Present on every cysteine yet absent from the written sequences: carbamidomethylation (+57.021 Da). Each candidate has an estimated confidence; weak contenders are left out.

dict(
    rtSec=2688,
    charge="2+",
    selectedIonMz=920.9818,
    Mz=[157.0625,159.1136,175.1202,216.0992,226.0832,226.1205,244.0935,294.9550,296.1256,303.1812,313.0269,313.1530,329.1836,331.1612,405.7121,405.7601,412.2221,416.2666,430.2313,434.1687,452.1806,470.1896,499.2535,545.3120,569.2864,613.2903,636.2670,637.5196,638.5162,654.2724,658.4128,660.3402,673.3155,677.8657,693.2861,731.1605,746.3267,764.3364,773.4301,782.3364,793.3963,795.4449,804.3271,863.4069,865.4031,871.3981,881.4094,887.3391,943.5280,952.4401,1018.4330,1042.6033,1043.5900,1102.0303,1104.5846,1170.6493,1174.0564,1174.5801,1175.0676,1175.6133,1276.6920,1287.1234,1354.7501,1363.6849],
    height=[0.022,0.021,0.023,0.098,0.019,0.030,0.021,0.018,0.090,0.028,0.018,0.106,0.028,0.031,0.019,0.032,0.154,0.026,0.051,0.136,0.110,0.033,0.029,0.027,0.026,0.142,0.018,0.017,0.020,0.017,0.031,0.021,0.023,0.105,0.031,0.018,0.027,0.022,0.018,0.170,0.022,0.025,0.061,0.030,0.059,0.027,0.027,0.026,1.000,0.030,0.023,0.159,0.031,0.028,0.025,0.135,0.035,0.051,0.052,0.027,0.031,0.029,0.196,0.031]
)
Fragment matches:
175.12 y1
303.18 y2
416.27 y3
545.31 y4
943.53 y8
1042.60 y9
1170.65 y11
1354.75 y13
677.87 y13(2+)
226.12 b2
313.15 b3
296.13 b3-NH3
470.19 b5-NH3
654.27 b7-NH3
782.34 b9-NH3
881.41 b10-NH3
216.10 internal SGA
412.22 internal PSGAV
Proposed peptides: {"QPSSSPSGAVPTSLELQR": 0.99}
Molecular formula: C77H129N23O29
Precursor error: +8.9 ppm
Matched intensity: 60%
Bond coverage: 10 of 17
From protein: Tectonic-3 (TCTN3, Q6NUS6)
Protein positions: 23-40
Species: Homo sapiens
Neutral mass: 1839.949 Da

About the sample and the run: The biological material was derived from Homo sapiens. Fragmentation was done with HCD.